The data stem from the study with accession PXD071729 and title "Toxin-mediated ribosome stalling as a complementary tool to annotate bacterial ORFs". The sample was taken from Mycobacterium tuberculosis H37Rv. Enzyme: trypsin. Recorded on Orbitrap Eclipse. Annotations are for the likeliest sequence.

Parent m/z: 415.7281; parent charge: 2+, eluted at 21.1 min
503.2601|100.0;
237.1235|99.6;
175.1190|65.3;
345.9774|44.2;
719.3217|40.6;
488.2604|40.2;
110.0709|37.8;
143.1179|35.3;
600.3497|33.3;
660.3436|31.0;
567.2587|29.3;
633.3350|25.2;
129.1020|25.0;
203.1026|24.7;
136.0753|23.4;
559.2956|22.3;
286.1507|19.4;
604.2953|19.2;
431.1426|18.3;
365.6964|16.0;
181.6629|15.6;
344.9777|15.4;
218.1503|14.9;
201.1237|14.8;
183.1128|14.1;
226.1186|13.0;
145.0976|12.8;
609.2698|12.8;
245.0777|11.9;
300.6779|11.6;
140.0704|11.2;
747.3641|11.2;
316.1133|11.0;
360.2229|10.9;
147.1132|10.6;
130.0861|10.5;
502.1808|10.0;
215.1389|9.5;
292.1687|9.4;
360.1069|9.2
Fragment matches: 175.1190 is y1 +R, 488.2604 is y4 +GQQ, 559.2956 is y5 +A, 660.3436 is y6 +T, 286.1507 is y2-NH3, 143.1179 is a2
Call: GLTAGQQR
Match confidence: 99%
Mods: none
Formula: C33H59N13O12
Calculated monoisotopic mass: 829.4406 Da
Error: +1.2 ppm
Intensity explained: 22%
Bonds covered: 4 of 7
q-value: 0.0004